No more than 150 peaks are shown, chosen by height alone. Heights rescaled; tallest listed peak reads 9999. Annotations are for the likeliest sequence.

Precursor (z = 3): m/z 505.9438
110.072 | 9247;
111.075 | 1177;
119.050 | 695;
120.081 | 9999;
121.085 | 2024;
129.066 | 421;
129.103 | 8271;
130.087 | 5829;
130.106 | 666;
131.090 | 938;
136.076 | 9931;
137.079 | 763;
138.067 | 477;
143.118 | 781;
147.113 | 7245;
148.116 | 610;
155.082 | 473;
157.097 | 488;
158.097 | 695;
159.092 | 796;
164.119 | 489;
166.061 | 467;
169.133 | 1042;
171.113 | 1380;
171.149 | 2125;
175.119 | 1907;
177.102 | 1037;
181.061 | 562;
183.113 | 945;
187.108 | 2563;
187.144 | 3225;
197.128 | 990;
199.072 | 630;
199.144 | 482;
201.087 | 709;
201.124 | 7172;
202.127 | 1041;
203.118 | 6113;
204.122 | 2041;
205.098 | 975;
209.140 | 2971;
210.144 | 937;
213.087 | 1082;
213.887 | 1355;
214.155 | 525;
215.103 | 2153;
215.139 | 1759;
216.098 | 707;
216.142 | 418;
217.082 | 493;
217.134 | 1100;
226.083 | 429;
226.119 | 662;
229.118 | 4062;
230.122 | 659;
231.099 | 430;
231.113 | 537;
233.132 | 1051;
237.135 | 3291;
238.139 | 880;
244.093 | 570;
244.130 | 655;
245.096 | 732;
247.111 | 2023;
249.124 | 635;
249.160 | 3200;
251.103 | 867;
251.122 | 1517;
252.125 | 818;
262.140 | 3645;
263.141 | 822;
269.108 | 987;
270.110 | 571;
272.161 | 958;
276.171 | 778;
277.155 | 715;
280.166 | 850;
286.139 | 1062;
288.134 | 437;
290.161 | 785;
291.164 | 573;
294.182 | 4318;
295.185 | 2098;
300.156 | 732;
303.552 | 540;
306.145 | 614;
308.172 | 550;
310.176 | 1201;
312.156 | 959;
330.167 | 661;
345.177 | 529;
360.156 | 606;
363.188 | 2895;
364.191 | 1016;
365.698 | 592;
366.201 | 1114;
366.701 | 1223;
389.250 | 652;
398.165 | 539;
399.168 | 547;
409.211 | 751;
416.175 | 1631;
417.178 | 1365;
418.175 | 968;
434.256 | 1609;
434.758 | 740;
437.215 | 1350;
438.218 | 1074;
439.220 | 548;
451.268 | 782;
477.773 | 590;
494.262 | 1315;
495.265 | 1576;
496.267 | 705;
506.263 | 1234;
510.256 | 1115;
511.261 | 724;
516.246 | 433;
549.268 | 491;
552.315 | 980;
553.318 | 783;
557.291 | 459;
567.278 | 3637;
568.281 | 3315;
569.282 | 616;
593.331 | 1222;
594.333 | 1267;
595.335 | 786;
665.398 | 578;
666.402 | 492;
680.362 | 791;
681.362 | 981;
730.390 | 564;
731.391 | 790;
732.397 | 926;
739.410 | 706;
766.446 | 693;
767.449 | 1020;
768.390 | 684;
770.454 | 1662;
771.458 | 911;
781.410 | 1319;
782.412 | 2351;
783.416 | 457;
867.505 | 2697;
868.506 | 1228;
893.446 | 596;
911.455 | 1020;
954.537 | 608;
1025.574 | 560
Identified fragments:
| m/z | ion |
|---|---|
| 129.10 | y(1)-H2O+ |
| 130.09 | y(1)-NH3+ |
| 130.11 | y(1)-H2O+ isotope |
| 131.09 | y(1)-NH3+ isotope |
| 136.08 | immonium Y |
| 137.08 | immonium Y isotope |
| 147.11 | y(1)+ |
| 148.12 | y(1)+ isotope |
| 249.16 | a(2)+ |
| 277.16 | b(2)+ |
| 434.26 | y(8)++ |
| 434.76 | y(8)++ isotope |
| 477.77 | y(9)++ |
| 770.45 | y(7)+ |
| 771.46 | y(7)+ isotope |
| 867.51 | y(8)+ |
| 868.51 | y(8)+ isotope |
| 954.54 | y(9)+ |
| 1025.57 | y(10)+ |
Peptide: YLDVASPGAERPIK
Match probability: 90%
Precursor mass error: +0.2 ppm | Explained intensity: 22% | Bond coverage: 6 of 13 | Protein's organism: Staphylococcus aureus | Observed mass: 1514.810 Da | Peptide ends: one end was not made by the enzyme | Stretches of unproven order: Y1-L2, D3-V4, G8-I13

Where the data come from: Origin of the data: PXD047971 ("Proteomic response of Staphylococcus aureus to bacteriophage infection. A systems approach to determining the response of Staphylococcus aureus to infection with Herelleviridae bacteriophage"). Taxonomy: Staphylococcus aureus. The protease used was trypsin. Data were collected on Q Exactive HF.